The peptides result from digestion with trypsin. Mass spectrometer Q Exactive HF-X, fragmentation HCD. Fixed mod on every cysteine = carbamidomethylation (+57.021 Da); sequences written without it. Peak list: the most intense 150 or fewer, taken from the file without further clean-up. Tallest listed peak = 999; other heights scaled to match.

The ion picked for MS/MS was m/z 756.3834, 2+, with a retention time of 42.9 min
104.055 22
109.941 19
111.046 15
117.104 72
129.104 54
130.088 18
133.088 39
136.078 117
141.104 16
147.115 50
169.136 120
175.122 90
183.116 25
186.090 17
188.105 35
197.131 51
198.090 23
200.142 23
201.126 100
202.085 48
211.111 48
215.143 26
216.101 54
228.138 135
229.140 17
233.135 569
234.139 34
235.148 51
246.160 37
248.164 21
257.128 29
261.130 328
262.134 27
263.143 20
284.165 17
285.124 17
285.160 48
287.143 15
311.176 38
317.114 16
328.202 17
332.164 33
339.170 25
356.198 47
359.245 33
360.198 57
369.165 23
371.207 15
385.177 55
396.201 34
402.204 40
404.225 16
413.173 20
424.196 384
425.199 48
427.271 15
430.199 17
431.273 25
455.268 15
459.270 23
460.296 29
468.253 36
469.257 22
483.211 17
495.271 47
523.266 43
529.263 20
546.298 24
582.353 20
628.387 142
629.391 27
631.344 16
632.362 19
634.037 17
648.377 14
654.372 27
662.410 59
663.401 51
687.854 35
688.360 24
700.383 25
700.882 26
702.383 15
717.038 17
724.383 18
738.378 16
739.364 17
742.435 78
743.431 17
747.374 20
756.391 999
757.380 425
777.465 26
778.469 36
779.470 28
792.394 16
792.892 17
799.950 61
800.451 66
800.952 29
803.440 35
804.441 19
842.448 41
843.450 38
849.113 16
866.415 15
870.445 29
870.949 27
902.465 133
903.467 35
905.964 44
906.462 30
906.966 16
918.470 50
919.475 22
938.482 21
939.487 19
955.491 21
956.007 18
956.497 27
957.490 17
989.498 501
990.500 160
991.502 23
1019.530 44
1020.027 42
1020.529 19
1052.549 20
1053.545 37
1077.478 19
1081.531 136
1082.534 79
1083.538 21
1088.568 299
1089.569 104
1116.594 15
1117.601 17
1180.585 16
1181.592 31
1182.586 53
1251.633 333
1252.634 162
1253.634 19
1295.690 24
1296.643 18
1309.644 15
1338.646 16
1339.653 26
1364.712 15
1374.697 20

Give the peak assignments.
y1+ = 175.122, y2+ = 246.160, y3+ = 359.245, y4+ = 460.296, y6+ = 628.387, y7+ = 742.435, y8+ = 902.465, y9+ = 989.498, y10+ = 1088.568, y11+ = 1251.633, y12+ = 1364.712, b2+ = 261.130, b3+ = 424.196, b4+ = 523.266, b2-CH4SO+ = 197.131, b3-CH4SO+ = 360.198, b4-CH4SO+ = 459.270, b5-CH4SO+ = 546.298, a2+ = 233.135, a3+ = 396.201, a4+ = 495.271, precursor-CH4SO++ = 724.383, precursor-H2O++ = 747.374, internal TL = 215.143, internal YV-CO = 235.148, internal YV = 263.143, imm. M = 104.055, imm. Y = 136.078, a2+ 13C = 234.139, b2+ 13C = 262.134, b3+ 13C = 425.199, y6+ 13C = 629.391, y8+ 13C = 903.467, y9+ 13C = 990.500, y9+ 13C2 = 991.502, y10+ 13C = 1089.569, y11+ 13C = 1252.634, y11+ 13C2 = 1253.634

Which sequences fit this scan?
M[Oxidation]IYVSCNPATLAR - 0.99

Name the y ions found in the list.
y1, y2, y3, y4, y6, y7, y8, y9, y10, y11 and y12.

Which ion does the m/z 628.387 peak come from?
m/z 628.387 = y6+; the last 6 residues (PATLAR), charge 1+.

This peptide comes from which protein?
23S rRNA (Uracil(1939)-C(5))-methyltransferase RlmD (rlmD, A0AAW8R6R8, Carnobacterium divergens), residues 410 to 422; number of other genes with the same peptide: 1.

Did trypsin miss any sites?
No missed sites.